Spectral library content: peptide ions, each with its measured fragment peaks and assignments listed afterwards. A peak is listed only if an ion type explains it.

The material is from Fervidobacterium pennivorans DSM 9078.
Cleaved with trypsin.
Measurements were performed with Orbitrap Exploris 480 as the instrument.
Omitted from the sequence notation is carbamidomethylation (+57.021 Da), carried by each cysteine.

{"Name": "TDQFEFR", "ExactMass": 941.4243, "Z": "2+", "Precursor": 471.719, "mz_values": [175.119, 598.297, 726.359, 322.187, 120.081, 354.672, 189.087, 451.230, 217.082, 841.384, 158.092, 305.161, 433.221, 345.139, 199.070], "intensity_values": [1.000, 0.845, 0.715, 0.712, 0.673, 0.439, 0.431, 0.409, 0.406, 0.387, 0.185, 0.151, 0.107, 0.089, 0.082], "assignment": ["y1", "y4", "y5", "y2", "F immonium", "y5-H2O++", "a2", "y3", "b2", "y6", "y1-NH3", "y2-NH3", "y3-H2O", "b3", "b2-H2O"]}
Estimated confidence: secure, 99%

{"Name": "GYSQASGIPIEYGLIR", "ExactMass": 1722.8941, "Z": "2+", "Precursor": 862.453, "mz_values": [960.550, 1217.688, 175.119, 1288.723, 1130.655, 193.097, 216.098, 136.075, 221.092, 621.374, 290.116, 1073.636, 490.196, 287.133, 750.419, 746.340], "intensity_values": [1.000, 0.314, 0.237, 0.198, 0.181, 0.119, 0.104, 0.098, 0.079, 0.070, 0.055, 0.051, 0.047, 0.041, 0.037, 0.035], "assignment": ["y8", "y11", "y1", "y12", "y10", "a2", "ASG internal", "Y immonium", "b2", "y5", "b3-H2O", "y9", "b5-NH3", "SQA internal", "y6", "b8-H2O"]}
Estimated confidence: secure, 99%

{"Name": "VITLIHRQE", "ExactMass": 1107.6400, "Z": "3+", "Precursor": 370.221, "mz_values": [569.278, 682.362, 185.165, 448.750, 285.143, 795.444, 341.684, 432.220, 896.487, 398.228, 505.294], "intensity_values": [1.000, 0.943, 0.708, 0.506, 0.424, 0.404, 0.279, 0.216, 0.168, 0.147, 0.118], "assignment": ["y4", "y5", "a2", "y7++", "y4++", "y6", "y5++", "y3", "y7", "y6++", "y8++"]}
Estimated confidence: secure, 99%